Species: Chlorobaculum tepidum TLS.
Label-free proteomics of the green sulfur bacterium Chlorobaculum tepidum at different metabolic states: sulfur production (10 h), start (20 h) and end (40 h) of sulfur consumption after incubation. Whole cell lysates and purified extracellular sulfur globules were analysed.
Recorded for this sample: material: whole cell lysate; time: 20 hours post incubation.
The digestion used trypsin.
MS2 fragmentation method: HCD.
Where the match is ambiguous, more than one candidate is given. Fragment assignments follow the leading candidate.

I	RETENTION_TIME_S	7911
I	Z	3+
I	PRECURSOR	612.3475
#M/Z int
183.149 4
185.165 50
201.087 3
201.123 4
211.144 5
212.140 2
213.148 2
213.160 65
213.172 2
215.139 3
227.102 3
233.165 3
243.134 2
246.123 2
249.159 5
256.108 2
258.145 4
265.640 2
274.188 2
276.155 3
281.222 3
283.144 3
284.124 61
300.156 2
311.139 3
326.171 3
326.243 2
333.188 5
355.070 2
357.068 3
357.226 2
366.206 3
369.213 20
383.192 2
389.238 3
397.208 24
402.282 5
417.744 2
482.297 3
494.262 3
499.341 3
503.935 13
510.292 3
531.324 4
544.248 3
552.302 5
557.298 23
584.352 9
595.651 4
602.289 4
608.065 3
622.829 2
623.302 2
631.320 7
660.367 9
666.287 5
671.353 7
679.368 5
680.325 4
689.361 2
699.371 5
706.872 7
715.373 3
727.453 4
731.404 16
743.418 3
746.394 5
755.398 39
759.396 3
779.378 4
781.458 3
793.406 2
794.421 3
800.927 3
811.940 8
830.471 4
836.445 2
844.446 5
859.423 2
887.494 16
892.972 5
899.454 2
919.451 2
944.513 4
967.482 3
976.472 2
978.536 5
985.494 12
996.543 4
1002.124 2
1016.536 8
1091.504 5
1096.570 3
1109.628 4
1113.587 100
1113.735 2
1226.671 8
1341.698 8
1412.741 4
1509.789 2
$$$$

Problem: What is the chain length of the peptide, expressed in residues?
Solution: 17 residues.

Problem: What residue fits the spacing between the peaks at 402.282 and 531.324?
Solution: Observed difference: 129.042. Matching residue: glutamate (E). Residue mass: 129.043.

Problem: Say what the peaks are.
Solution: {"y(10)+": 1113.59, "b(2)+": 213.16, "internal PAD": 284.12, "a(2)+": 185.17, "y(14)++": 755.40, "internal IPAD": 397.21, "y(10)++": 557.30, "y(8)+": 887.49, "y(6)+": 731.40, "y(14)+++": 503.94, "y(5)+": 660.37, "y(9)+": 1016.54, "y(12)+": 1341.70, "y(11)+": 1226.67, "y(15)++": 811.94, "y(13)++": 706.87, "y(12)++": 671.35, "y(3)+": 402.28, "y(14)-H2O++": 746.39, "internal IP": 211.14, "y(13)+": 1412.74, "y(4)+": 531.32, "y(7)+": 830.47, "internal IP-CO": 183.15, "internal PE": 227.10, "y(6)++": 366.21, "internal PADLP": 494.26, "y(10)-NH3+": 1096.57, "internal AE": 201.09, "internal DLP": 326.17, "b(3)+": 326.24, "internal PEGV": 383.19, "internal ADL": 300.16, "y(14)+": 1509.79, "b(16)-NH3++": 836.45, "internal PADLPE": 623.30}

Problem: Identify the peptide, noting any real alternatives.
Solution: IVIPADLPEGVAEEVRK
Estimated probability: 99%